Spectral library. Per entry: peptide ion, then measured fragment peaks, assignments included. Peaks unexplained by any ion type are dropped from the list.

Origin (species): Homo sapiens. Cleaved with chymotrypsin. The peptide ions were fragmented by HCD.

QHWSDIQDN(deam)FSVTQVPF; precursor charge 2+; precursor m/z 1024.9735
159.092|3 "W immonium"
166.087|5 "y1"
201.124|5 "VT internal"
228.135|3 "QV internal"
230.114|17 "TQ internal"
242.150|3 "IQ internal"
249.099|4 "b2-17"
263.139|100 "y2"
266.125|4 "b2"
329.183|7 "VTQ internal"
362.208|7 "y3"
563.235|4 "b9^2"
636.770|4 "b10^2"
637.238|6 "b5-17"
671.280|14 "b11-18^2"
680.286|7 "b11^2"
720.815|4 "b12-18^2"
721.315|5 "b12-18^2 isotope"
750.324|5 "b6-17"
767.350|10 "b6"
771.339|10 "b13-18^2"
771.837|11 "b13-17^2"
780.346|4 "b13^2"
835.369|3 "b14-18^2"
878.384|3 "b7-17"
884.901|4 "b15-18^2"
885.399|6 "b15-17^2"
895.404|3 "b7"
1010.436|3 "b8"
1108.441|6 "b9-17"
1125.463|6 "b9"
1255.510|7 "b10-17"
1272.532|10 "b10"
1341.559|7 "b11-18"
1359.564|5 "b11"
1440.622|5 "b12-18"
1441.619|6 "b12-18 isotope"
1458.630|7 "b12"
1541.670|4 "b13-18"
1559.678|4 "b13"
1669.728|4 "b14-18"
1670.719|6 "b14-17"
1687.741|4 "b14"
1768.796|5 "b15-18"
1769.792|9 "b15-17"
1786.808|10 "b15"
Est. probability: 0.99